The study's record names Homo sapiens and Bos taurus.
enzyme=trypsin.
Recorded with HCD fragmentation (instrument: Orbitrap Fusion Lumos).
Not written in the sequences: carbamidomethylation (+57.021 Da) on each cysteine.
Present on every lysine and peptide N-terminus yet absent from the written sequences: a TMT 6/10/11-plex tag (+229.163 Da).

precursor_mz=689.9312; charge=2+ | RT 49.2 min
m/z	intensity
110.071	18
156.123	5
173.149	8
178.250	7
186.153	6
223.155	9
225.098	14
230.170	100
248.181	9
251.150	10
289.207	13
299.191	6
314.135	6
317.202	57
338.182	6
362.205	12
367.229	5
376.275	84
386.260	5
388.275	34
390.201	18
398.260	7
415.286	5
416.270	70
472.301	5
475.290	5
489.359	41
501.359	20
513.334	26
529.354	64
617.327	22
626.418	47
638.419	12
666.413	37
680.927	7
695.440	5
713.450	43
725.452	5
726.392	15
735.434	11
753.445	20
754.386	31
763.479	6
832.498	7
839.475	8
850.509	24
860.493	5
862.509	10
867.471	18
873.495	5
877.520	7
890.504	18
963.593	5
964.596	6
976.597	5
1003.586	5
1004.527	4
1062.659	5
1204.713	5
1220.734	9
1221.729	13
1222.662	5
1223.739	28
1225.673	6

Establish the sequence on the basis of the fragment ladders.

Neutral precursor mass: 1377.848 Da, from m/z 689.9312 at charge 2+.

y series, C-terminal residue first, counted from water plus a proton (19.018):
y1 376.275: +357.257 = K(+229.16)
y2 489.359: +113.084 = L/I
y3 626.418: +137.059 = H
y4 713.450: +87.032 = S
y5 850.509: +137.059 = H
y6 963.593: +113.084 = L/I
y7 1062.659: +99.066 = V
Mass difference, last y ion to MH+: 316.20 = S with the terminal +229.16

b series, reading in from the N-terminus, initial value a proton (1.007):
b1 317.202: +316.195 = S with the terminal +229.16
b2 416.270: +99.068 = V
b3 529.354: +113.084 = L/I
b4 666.413: +137.059 = H
b5 753.445: +87.032 = S
b6 890.504: +137.059 = H
b7 1003.586: +113.082 = L/I
The gap from the last b ion to the whole peptide (MH+, less water) is 357.26, which corresponds to K(+229.16)

The peptide matched here is SVIHSHIK; its mass is calculated as 1377.850 Da. Caveat: nothing in these steps tells L from I.

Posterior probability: 99%
Annotated peaks:
ion	m/z
y1+	376.275
y2+	489.359
y3+	626.418
y4+	713.450
y5+	850.509
y6+	963.593
y7+	1062.659
b1+	317.202
b2+	416.270
b3+	529.354
b4+	666.413
b5+	753.445
b6+	890.504
b7+	1003.586
y4-H2O+	695.440
y5-H2O+	832.498
b2-H2O+	398.260
b5-H2O+	735.434
a1+	289.207
a2+	388.275
a3+	501.359
a4+	638.419
a5+	725.452
a6+	862.509
precursor-H2O++	680.927
internal-IH-CO	223.155
internal-HS	225.098
internal-IH	251.150
internal-IHS	338.182
imm. H	110.071
cleaved tag	230.170
y6+ isotope	964.596